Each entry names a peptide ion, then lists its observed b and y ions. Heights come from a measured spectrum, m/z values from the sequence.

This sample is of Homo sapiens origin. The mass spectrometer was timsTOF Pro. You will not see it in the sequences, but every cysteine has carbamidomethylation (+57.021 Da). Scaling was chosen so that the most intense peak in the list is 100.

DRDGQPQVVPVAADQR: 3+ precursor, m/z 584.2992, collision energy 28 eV
- 444.184 ... 46 b4+
- 560.279 ... 38 y5+
- 572.242 ... 100 b5+
- 756.400 ... 14 y7+
- 797.354 ... 88 b7+
- 855.468 ... 72 y8+
- 896.422 ... 43 b8+
- 995.490 ... 54 b9+

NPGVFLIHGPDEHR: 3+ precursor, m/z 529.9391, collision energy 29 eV
- 355.664 ... 79 y6++
- 424.194 ... 100 y7++
- 537.278 ... 86 y9++
- 610.812 ... 50 y10++
- 653.300 ... 48 y5+
- 710.322 ... 62 y6+
- 847.381 ... 55 y7+
- 960.465 ... 43 y8+
- 1073.549 ... 46 y9+

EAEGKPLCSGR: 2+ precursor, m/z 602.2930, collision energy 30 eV
- 479.203 ... 78 y4+
- 515.246 ... 78 b5+
- 592.287 ... 67 y5+
- 689.340 ... 100 y6+
- 817.435 ... 47 y7+
- 874.456 ... 78 y8+

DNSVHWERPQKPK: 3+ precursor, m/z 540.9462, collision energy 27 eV
- 244.166 ... 48 y2+
- 317.109 ... 27 b3+
- 416.178 ... 10 b4+
- 441.761 ... 28 y7++
- 512.733 ... 53 b8++
- 534.801 ... 53 y8++
- 553.237 ... 19 b5+
- 597.372 ... 31 y5+
- 603.331 ... 100 y9++
- 625.289 ... 44 b10++
- 652.865 ... 50 y10++
- 689.337 ... 40 b11++
- 696.381 ... 43 y11++
- 739.316 ... 24 b6+
- 753.402 ... 52 y12++
- 753.473 ... 50 y6+
- 882.516 ... 31 y7+
- 1024.459 ... 43 b8+
- 1068.595 ... 31 y8+

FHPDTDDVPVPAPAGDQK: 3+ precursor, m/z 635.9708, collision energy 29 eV
- 343.677 ... 34 y7++
- 392.203 ... 49 y8++
- 490.264 ... 30 y10++
- 518.257 ... 18 y5+
- 597.312 ... 16 y12++
- 610.783 ... 23 b11++
- 615.310 ... 33 y6+
- 686.347 ... 36 y7+
- 713.289 ... 28 b6+
- 783.400 ... 100 y8+
- 811.389 ... 26 y16++
- 828.316 ... 37 b7+
- 927.384 ... 48 b8+
- 979.521 ... 34 y10+
- 1123.505 ... 31 b10+

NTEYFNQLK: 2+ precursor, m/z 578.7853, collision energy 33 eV
- 345.140 ... 100 b3+
- 388.255 ... 42 y3+
- 502.298 ... 33 y4+
- 649.367 ... 91 y5+
- 812.430 ... 94 y6+
- 941.473 ... 47 y7+
- 1042.520 ... 12 y8+

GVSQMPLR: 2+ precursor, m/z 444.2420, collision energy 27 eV
- 385.256 ... 30 y3+
- 503.228 ... 18 b5+
- 516.296 ... 78 y4+
- 644.355 ... 31 y5+
- 713.365 ... 22 b7+
- 731.387 ... 100 y6+

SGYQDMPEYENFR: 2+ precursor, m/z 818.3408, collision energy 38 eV
- 436.183 ... 40 b4+
- 436.230 ... 39 y3+
- 551.210 ... 34 b5+
- 565.273 ... 37 y4+
- 682.250 ... 47 b6+
- 728.336 ... 34 y5+
- 908.345 ... 32 b8+
- 954.432 ... 100 y7+
- 1071.409 ... 43 b9+
- 1085.472 ... 18 y8+
- 1200.499 ... 38 y9+

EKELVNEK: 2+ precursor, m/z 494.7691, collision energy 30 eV
- 276.155 ... 50 y2+
- 390.198 ... 100 y3+
- 489.267 ... 61 y4+
- 602.351 ... 50 y5+
- 713.383 ... 42 b6+
- 731.393 ... 93 y6+

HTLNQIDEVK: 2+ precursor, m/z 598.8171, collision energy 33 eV
- 375.224 ... 67 y3+
- 466.241 ... 100 b4+
- 490.251 ... 56 y4+
- 594.299 ... 64 b5+
- 603.335 ... 76 y5+
- 707.383 ... 85 b6+
- 731.393 ... 56 y6+
- 822.410 ... 49 b7+
- 845.436 ... 77 y7+
- 951.453 ... 95 b8+
- 958.520 ... 40 y8+
- 1050.521 ... 35 b9+
- 1059.568 ... 63 y9+